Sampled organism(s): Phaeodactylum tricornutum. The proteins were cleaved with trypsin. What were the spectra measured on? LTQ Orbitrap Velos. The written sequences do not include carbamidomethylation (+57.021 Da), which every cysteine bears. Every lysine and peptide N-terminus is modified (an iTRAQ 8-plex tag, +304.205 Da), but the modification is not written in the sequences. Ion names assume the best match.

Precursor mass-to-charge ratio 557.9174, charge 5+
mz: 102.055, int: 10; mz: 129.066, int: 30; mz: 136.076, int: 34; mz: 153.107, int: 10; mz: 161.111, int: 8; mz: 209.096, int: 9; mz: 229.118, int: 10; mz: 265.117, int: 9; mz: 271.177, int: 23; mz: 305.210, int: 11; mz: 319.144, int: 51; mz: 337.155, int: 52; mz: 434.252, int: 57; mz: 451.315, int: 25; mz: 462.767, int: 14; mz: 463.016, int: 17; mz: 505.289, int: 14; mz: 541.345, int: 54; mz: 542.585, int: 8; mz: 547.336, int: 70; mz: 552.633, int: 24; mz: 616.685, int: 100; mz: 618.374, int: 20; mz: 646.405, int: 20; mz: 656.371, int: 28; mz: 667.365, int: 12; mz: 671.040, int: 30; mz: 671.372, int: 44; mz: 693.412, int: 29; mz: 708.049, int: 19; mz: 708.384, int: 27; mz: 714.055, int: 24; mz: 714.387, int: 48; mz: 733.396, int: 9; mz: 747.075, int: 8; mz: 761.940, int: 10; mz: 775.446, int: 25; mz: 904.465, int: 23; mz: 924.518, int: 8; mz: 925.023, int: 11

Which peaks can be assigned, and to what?
616.685 = y10(3+), 547.336 = b2, 434.252 = b1, 714.387 = y12(3+) 13C, 671.372 = y11(3+) 13C, 136.076 = Y immonium, 671.040 = y11(3+), 693.412 = y6(2+), 775.446 = b4, 451.315 = y1, 714.055 = y12(3+), 646.405 = b3, 925.023 = y10(2+) 13C, 305.210 = tag ion, 761.940 = y7(2+), 229.118 = internal-VQ[Deamidated], 102.055 = E immonium, 747.075 = y13(3+), 924.518 = y10(2+)

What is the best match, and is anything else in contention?
ELVQ[Deamidated]YPVEHPEKFEK
Probability: 85%
Competing matches: ELVQYPVEHPEKFEK via the M+1 peak (10%)
The extra dalton could be deamidation or an isotope peak.

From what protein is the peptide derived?
Cell division cycle protein 48 (hCdc48, B5Y3R0), residues 488 to 502.

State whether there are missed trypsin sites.
1 missed, following K12.